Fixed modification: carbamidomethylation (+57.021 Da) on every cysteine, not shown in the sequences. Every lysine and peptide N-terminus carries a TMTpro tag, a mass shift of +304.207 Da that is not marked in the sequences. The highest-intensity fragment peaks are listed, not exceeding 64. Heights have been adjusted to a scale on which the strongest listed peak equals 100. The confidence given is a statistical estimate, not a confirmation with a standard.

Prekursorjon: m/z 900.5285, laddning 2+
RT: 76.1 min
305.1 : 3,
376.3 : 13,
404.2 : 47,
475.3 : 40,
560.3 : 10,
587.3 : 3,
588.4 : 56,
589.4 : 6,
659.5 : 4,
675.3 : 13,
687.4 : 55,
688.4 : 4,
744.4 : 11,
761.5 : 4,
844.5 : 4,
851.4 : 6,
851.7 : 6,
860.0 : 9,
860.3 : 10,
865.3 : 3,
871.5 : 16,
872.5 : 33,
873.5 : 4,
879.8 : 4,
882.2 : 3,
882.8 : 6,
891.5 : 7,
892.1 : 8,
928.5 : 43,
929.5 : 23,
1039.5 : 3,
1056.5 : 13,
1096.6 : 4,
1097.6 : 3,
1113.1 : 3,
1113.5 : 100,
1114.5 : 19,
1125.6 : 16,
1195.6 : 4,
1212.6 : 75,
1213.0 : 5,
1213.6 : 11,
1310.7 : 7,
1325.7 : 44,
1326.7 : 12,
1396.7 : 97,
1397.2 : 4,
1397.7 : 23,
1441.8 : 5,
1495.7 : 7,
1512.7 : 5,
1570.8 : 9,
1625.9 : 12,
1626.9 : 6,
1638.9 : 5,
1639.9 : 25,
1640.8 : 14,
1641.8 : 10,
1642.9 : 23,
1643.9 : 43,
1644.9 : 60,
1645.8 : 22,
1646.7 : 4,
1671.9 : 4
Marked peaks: 675.3 y6 | 871.5 y8 | 928.5 y9 | 1056.5 y10 | 1113.5 y11 | 1212.6 y12 | 1325.7 y13 | 1396.7 y14 | 404.2 b1 | 475.3 b2 | 588.4 b3 | 687.4 b4 | 744.4 b5 | 872.5 b6 | 1125.6 b9 | 1310.7 b11 | 1441.8 b12 | 1512.7 b13 | 1625.9 b14 | 1039.5 y10-NH3 | 1096.6 y11-NH3 | 1195.6 y12-NH3 | 1495.7 b13-NH3 | 376.3 a1 | 560.3 a3 | 659.5 a4 | 844.5 a6 | 891.5 prec-H2O++ | 589.4 b3 13C | 688.4 b4 13C | 873.5 b6 13C | 1114.5 y11 13C | 1326.7 y13 13C | 1626.9 b14 13C
Suggested sequence: VAIVGQGPVGQMALR
Estimated confidence: 0.99
PTMs: only the fixed ones; Formula: C73[13C]7H139N21[15N]2O21S; Theoretical neutral mass: 1799.0412 Da; Bonds covered: 12 of 14; Source protein: Putative Zinc-containing dehydrogenase (KY5_6962, A0A291QJI8); Position in protein: 187-201; Organism: Streptomyces formicae; Neutral mass: 1799.042 Da

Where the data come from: Species: Streptomyces formicae. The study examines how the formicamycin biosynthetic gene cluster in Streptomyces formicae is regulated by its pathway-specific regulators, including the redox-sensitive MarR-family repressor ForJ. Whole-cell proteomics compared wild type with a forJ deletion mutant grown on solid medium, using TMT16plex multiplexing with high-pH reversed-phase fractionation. Conditions of this sample: material: whole-cell biomass; medium: SFM agar; time: 5 days growth. Proteins were cut into peptides with trypsin. Instrument: Orbitrap Eclipse (fragmentation by CID). The fragment scans are low resolution (about ±0.5 m/z).